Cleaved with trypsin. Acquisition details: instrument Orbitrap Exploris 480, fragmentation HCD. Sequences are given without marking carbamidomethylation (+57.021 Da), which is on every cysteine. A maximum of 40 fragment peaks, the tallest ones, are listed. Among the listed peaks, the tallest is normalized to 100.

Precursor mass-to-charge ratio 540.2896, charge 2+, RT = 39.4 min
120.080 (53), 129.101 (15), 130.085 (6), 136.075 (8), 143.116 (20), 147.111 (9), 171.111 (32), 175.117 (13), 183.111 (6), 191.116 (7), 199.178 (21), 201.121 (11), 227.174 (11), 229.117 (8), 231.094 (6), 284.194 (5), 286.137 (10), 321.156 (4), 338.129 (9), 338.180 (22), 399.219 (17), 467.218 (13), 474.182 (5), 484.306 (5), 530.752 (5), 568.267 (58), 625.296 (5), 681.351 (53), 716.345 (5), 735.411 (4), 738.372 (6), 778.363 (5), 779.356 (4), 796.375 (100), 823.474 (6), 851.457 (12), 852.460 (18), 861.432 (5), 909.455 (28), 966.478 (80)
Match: LGLDLTEYR [99%]
Chemical formula: C48H78N12O16
Precursor error: -1.1 ppm
Explained intensity: 69%
Bond coverage: 8 of 8
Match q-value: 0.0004
Neutral mass: 1078.565 Da
Order taken from the database: none
Fragment annotation: y1 = 175.117, y2 = 338.180, y3 = 467.218, y4 = 568.267, y5 = 681.351, y6 = 796.375, y7 = 909.455, y8 = 966.478, b2 = 171.111, b3 = 284.194, b4 = 399.219, y6-H2O = 778.363, y6-NH3 = 779.356, a2 = 143.116, int(LD-CO) = 201.121, int(LD) = 229.117, int(TE) = 231.094, int(GLD) = 286.137, imm(Y) = 136.075